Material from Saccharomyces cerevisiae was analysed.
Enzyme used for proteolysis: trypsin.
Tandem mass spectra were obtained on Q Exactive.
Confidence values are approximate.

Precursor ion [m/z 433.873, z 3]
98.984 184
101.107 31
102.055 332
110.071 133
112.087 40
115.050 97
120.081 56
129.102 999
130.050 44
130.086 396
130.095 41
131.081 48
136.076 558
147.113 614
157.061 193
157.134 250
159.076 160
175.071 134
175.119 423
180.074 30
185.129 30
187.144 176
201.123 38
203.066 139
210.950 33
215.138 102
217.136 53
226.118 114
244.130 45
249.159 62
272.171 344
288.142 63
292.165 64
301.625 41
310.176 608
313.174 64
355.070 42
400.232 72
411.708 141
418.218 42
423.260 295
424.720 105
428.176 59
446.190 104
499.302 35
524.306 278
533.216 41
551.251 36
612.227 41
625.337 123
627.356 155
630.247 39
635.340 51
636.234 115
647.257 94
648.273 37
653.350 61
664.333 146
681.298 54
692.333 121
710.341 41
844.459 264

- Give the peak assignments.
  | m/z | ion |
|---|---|
| 129.10 | y1-H2O |
| 147.11 | y1 |
| 310.18 | y2 |
| 136.08 | imm Y |
| 130.09 | y1-NH3 |
| 102.06 | imm E |
| 423.26 | y3 |
| 524.31 | y4 |
| 203.07 | b2 |
| 175.07 | a2 |
| 446.19 | b4 |
| 647.26 | b6 |
| 292.17 | y2-H2O |
| 653.35 | y5 |
| 428.18 | b4-H2O |
| 635.34 | y5-H2O |
| 533.22 | b5 |
| 101.11 | imm K |

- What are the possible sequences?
  SDKDSNETLYK
Posterior probability: 0.99

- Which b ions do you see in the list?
  b2, b4, b5 and b6.

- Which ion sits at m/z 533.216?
  What appears at m/z 533.216 is b5, namely the first 5 residues (SDKDS), charge 1+.

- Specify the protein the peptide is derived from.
  Saccharolysin (PRD1, P25375), residues 229 to 239.

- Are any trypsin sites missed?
  The sequence shows 1: after K3.